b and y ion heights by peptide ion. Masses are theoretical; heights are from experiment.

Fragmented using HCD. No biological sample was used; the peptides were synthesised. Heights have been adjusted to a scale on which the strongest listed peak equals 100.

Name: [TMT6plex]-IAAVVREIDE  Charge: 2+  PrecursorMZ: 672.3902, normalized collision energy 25
- 598.864:100 b9++
- 343.254:12 b1
- 541.350:8 b8++
- 420.287:5 b6++
- 414.291:4 b2
- 1001.526:4 y9
- 263.087:3 y2
- 484.808:3 b7++
- 584.397:3 b4
- 485.328:2 b3
- 683.465:2 b5
- 930.489:1 y8

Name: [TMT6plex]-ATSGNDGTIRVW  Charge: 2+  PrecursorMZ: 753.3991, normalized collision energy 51
- 301.207:100 b1
- 402.255:66 b2
- 775.378:49 b6
- 489.287:48 b3
- 546.308:46 b4
- 660.351:36 b5
- 205.097:34 y1
- 832.400:30 b7
- 731.420:23 y6
- 304.166:14 y2
- 460.267:11 y3
- 933.448:7 b8
- 573.351:6 y4

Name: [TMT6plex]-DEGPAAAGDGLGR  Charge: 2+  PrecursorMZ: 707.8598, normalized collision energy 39
- 402.246:100 y4
- 175.119:46 y1
- 345.197:29 b1
- 699.351:27 b5
- 1070.522:27 y12
- 474.240:21 b2
- 941.480:20 y11
- 770.388:19 b6
- 531.261:18 b3
- 1013.474:15 b9
- 884.458:9 y10
- 716.369:7 y8
- 841.425:7 b7
- 628.314:6 b4
- 645.331:5 y7
- 898.447:5 b8
- 517.273:4 y5
- 574.294:4 y6

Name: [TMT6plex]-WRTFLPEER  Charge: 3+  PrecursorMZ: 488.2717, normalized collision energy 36
- 530.257:100 y4
- 304.162:96 y2
- 175.119:79 y1
- 580.327:64 b7++
- 467.279:40 b5++
- 644.848:24 b8++
- 265.632:23 y4++
- 286.679:22 b2++
- 410.737:20 b4++
- 643.341:17 y5
- 891.457:17 y7
- 790.409:15 y6
- 515.805:14 b6++
- 433.204:10 y3
- 337.203:7 b3++
- 416.250:7 b1
- 933.551:7 b5
- 820.467:5 b4
- 524.283:3 y8++
- 572.351:2 b2
- 1159.646:2 b7
- 322.174:1 y5++

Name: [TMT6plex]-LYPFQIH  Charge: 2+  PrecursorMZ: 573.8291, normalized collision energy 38
- 156.077:100 y1
- 506.318:79 b2
- 878.497:43 b5
- 750.439:32 b4
- 343.254:26 b1
- 269.161:16 y2
- 991.581:5 b6
- 603.370:4 b3
- 641.341:2 y5

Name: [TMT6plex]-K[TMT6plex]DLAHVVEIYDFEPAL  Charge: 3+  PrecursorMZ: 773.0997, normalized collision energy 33
- 675.911:100 b8++
- 300.192:86 y3
- 871.498:69 b11++
- 732.453:46 b9++
- 561.855:38 b6++
- 611.390:38 b7++
- 512.321:35 b5++
- 1009.554:22 b13++
- 203.139:12 y2
- 813.985:12 b10++
- 945.032:10 b12++
- 702.455:7 b2
- 886.576:4 b4
- 351.731:3 b2++
- 1023.635:3 b5
- 132.102:2 y1
- 443.792:2 b4++
- 587.428:2 b1
- 1122.703:2 b6
- 1221.772:2 b7
- 408.273:1 b3++
- 429.234:1 y4
- 815.539:1 b3
- 1350.815:1 b8

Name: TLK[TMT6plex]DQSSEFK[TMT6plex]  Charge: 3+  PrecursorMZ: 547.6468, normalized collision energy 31
- 523.344:100 y2
- 826.451:71 y5
- 739.419:70 y4
- 376.276:61 y1
- 652.387:50 y3
- 713.901:39 y8++
- 572.397:25 b3
- 687.424:24 b4
- 215.139:19 b2
- 815.482:13 b5
- 344.216:12 b4++
- 408.245:9 b5++
- 451.761:9 b6++
- 286.702:6 b3++
- 477.758:5 y6++
- 902.514:5 b6
- 495.277:4 b7++
- 262.176:3 y2++
- 559.798:3 b8++
- 770.443:3 y9++
- 954.509:3 y6
- 370.213:2 y4++
- 1069.536:2 y7
- 413.729:1 y5++

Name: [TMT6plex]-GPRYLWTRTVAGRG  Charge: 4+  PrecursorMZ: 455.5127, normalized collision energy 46
- 287.192:100 b1
- 360.199:93 y4
- 560.315:54 y6
- 270.676:51 b3++
- 459.267:42 y5
- 502.275:34 y9++
- 289.162:30 y3
- 408.750:22 b5++
- 352.208:18 b4++
- 558.817:18 y10++
- 409.236:17 y8++
- 640.349:17 y11++
- 501.790:14 b6++
- 817.464:11 y8
- 420.579:8 b8+++
- 232.140:7 y2
- 552.314:7 b7++
- 487.284:6 b10+++
- 384.244:5 b2
- 511.620:5 y13+++

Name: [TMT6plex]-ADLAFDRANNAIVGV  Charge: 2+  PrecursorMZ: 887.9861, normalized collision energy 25
- 800.936:100 b13++
- 751.402:67 b12++
- 829.447:24 b14++
- 416.234:22 b2
- 694.860:15 b11++
- 862.451:15 b6
- 913.521:15 y9
- 1359.738:8 y13
- 274.176:4 y3
- 301.207:4 b1
- 529.318:4 b3
- 600.355:4 b4
- 659.341:3 b10++
- 747.424:2 b5
- 1175.617:2 y11
- 1246.654:2 y12
- 1501.796:2 b12
- 175.108:1 y2
- 387.260:1 y4
- 602.320:1 b9++
- 1028.548:1 y10
- 1388.712:1 b11
- 1474.765:1 y14

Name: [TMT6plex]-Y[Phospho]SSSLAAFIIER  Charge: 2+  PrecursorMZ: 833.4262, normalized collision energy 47
- 175.119:100 y1
- 918.417:47 b6
- 734.296:46 b4
- 847.380:29 b5
- 989.454:28 b7
- 473.200:27 b1
- 304.162:17 y2
- 530.330:12 y4
- 417.246:11 y3
- 560.232:10 b2
- 677.398:8 y5
- 647.264:7 b3
- 748.435:7 y6
- 1193.652:6 y11
- 1136.523:5 b8